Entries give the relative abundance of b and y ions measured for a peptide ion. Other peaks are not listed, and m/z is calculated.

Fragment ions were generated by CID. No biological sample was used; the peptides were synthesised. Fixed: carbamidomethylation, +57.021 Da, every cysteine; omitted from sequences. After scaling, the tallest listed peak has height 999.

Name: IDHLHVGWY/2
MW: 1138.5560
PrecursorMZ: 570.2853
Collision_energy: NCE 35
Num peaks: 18
182.081 50 y1
229.118 10 b2
366.177 130 b3
368.160 80 y2
386.709 10 b7 2+
425.182 40 y3
456.230 310 y7 2+
479.748 999 b8 2+
513.743 130 y8 2+
524.250 80 y4
616.320 130 b5
661.309 70 y5
715.389 200 b6
772.410 120 b7
774.393 80 y6
911.452 50 y7
958.489 120 b8
1026.479 20 y8

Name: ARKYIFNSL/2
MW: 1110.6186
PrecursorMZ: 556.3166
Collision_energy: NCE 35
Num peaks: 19
219.134 186 y2
228.146 85 b2
316.698 85 b5 2+
333.177 102 y3
356.240 119 b3
390.232 220 b6 2+
442.747 34 y7 2+
447.253 288 b7 2+
480.245 135 y4
490.769 660 b8 2+
519.304 220 b4
520.798 68 y8 2+
593.329 51 y5
632.388 999 b5
756.393 17 y6
779.456 914 b6
884.488 85 y7
893.499 372 b7
980.531 17 b8

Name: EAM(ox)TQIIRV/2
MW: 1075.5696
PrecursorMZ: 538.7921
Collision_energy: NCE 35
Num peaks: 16
201.087 10 b2
274.187 999 y2
348.122 40 b3
387.271 480 y3
438.752 150 y7 2+
449.170 30 b4
474.271 20 y8 2+
480.253 589 b8 2+
500.355 490 y4
577.229 40 b5
628.414 130 y5
690.313 60 b6
729.462 190 y6
803.397 190 b7
876.497 30 y7
959.498 20 b8

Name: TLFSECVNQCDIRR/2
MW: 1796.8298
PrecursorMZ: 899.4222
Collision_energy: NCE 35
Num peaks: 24
362.207 49 b3
444.304 731 y3
481.235 49 y7 2+
530.769 73 y8 2+
559.331 97 y4
578.282 49 b5
610.785 999 y9 2+
675.306 122 y10 2+
719.362 341 y5
738.313 97 b6
792.356 560 y12 2+
812.366 49 b13 2+
837.381 122 b7
847.420 97 y6
848.898 122 y13 2+
951.424 49 b8
961.463 97 y7
1060.532 49 y8
1079.483 146 b9
1220.562 49 y9
1239.513 24 b10
1354.540 244 b11
1436.637 49 y11
1623.725 414 b13

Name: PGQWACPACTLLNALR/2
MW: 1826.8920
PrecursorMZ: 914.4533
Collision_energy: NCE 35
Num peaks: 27
283.140 50 b3
359.240 20 y3
469.219 70 b4
473.283 70 y4
540.257 130 b5
586.367 70 y5
644.829 30 y11 2+
699.451 40 y6
700.287 220 b6
773.387 30 y13 2+
797.340 20 b7
800.499 110 y7
837.416 40 y14 2+
865.927 50 y15 2+
868.377 70 b8
960.530 90 y8
1028.408 20 b9
1031.567 30 y9
1128.619 999 y10
1129.455 420 b10
1242.539 30 b11
1288.650 529 y11
1355.624 40 b12
1359.687 240 y12
1469.666 20 b13
1545.766 80 y13
1653.788 30 b15

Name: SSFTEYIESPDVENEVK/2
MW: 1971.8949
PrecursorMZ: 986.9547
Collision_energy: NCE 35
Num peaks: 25
375.224 10 y3
489.267 60 y4
552.230 30 b5
618.309 110 y5
715.293 120 b6
717.378 60 y6
775.865 10 y13 2+
826.388 20 y14 2+
828.377 200 b7
832.405 30 y7
899.923 30 y15 2+
929.457 949 y8
957.420 360 b8
1016.490 999 y9
1044.452 230 b9
1145.532 639 y10
1256.532 20 b11
1258.616 340 y11
1355.600 90 b12
1421.679 220 y12
1484.643 50 b13
1550.722 30 y13
1598.686 10 b14
1727.728 40 b15
1826.797 70 b16

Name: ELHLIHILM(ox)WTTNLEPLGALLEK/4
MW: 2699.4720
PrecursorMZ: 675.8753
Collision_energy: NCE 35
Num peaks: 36
243.134 20 b2
389.239 20 y3
420.763 849 y8 2+
468.588 20 b11 3+
485.298 20 b8 2+
502.324 20 y4
540.285 40 b13 3+
541.826 20 y10 2+
558.815 40 b9 2+
573.361 30 y5
598.848 20 y11 2+
606.361 60 b5
620.994 779 b15 3+
630.382 200 y6
649.372 20 y12 2+
651.855 40 b10 2+
653.345 50 b16 3+
691.040 20 b17 3+
702.379 30 b11 2+
710.047 20 b18 3+
733.726 20 b19 3+
743.466 90 y7
752.903 20 b12 2+
771.421 20 b20 3+
792.935 10 y14 2+
809.115 10 b21 3+
809.924 260 b13 2+
820.122 10 y21 3+
840.519 779 y8
852.129 30 b22 3+
856.504 10 b7
857.817 30 y22 3+
866.466 180 b14 2+
922.995 70 y16 2+
930.987 999 b15 2+
969.588 50 b8

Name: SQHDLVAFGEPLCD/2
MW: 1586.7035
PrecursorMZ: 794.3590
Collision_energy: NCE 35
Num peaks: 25
294.075 150 y2
407.159 20 y3
449.725 10 b8 2+
468.184 30 b4
504.212 859 y4
542.757 20 b10 2+
581.268 90 b5
591.283 50 b11 2+
633.255 80 y5
647.825 30 b12 2+
680.336 450 b6
690.276 340 y6
727.840 300 b13 2+
750.843 120 y13 2+
751.373 410 b7
837.345 350 y7
898.442 569 b8
908.382 480 y8
955.463 100 b9
1007.450 60 y9
1084.506 999 b10
1120.534 20 y10
1181.559 10 b11
1235.561 10 y11
1294.643 120 b12

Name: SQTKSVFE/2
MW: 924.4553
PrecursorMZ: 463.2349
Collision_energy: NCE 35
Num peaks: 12
148.060 200 y1
216.098 420 b2
295.129 400 y2
317.146 70 b3
389.708 70 b7 2+
419.719 30 y7 2+
481.229 30 y4
532.273 10 b5
609.324 150 y5
631.341 290 b6
710.372 999 y6
778.409 460 b7

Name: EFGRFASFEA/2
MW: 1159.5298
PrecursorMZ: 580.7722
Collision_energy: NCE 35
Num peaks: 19
219.098 110 y2
277.118 240 b2
366.166 160 y3
398.193 30 b7 2+
414.206 20 y7 2+
442.717 20 y8 2+
453.198 440 y4
471.727 140 b8 2+
490.241 80 b4
516.251 340 y9 2+
524.235 110 y5
536.248 999 b9 2+
637.309 40 b5
671.304 80 y6
708.346 210 b6
795.378 150 b7
827.405 30 y7
884.426 110 y8
942.447 220 b8